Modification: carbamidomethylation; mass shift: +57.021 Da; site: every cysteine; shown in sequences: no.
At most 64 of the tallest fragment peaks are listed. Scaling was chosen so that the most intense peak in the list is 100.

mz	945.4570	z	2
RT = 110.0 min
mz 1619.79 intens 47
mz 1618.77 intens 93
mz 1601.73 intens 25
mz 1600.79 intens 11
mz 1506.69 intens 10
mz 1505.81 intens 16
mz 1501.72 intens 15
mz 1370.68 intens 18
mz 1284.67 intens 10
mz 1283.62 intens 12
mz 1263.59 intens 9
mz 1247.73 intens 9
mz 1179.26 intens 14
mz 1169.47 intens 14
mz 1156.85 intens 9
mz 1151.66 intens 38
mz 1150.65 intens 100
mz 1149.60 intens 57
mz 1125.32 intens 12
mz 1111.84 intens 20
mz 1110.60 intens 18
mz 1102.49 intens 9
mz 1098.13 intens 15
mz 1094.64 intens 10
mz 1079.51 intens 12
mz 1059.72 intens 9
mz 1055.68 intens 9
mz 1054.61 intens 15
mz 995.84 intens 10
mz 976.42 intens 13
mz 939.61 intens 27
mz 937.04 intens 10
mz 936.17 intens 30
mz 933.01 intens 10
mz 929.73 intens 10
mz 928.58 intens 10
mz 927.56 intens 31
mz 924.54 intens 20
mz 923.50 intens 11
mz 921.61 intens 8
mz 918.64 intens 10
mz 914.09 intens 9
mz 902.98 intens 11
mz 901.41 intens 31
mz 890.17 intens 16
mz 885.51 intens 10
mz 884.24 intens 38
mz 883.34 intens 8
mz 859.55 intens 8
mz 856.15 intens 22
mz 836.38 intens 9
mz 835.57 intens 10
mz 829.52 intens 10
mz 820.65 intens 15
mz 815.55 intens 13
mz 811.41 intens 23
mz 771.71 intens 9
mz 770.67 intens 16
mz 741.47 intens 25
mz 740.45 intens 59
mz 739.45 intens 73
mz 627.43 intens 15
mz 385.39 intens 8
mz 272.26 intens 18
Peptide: FLQMSNDDPSQELIPR (high, 99%)
Mods: none
Elemental formula: C81H128N22O28S
Theoretical neutral mass: 1888.8989 Da
Matched intensity: 31%
Backbone bonds with an ion: 9 of 15
Measured neutral mass: 1888.899 Da
Ions assigned: 272.26 y2, 385.39 y3, 627.43 y5, 815.55 y14 2+, 836.38 b7, 921.61 y8-H2O, 923.50 a8, 939.61 y8, 1054.61 y9, 1055.68 y9 13C, 1263.59 b11, 1283.62 y11, 1284.67 y11 13C, 1370.68 y12, 1501.72 y13, 1505.81 b13, 1506.69 b13 13C, 1600.79 b14-H2O, 1601.73 b14-NH3, 1618.77 b14, 1619.79 b14 13C

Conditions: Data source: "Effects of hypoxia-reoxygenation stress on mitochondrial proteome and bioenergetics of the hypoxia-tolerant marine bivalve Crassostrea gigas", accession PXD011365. This one is from Magallana gigas. Digested with trypsin. Ions fragmented via CID. Low-resolution MS/MS; allow 0.5 m/z on fragment masses.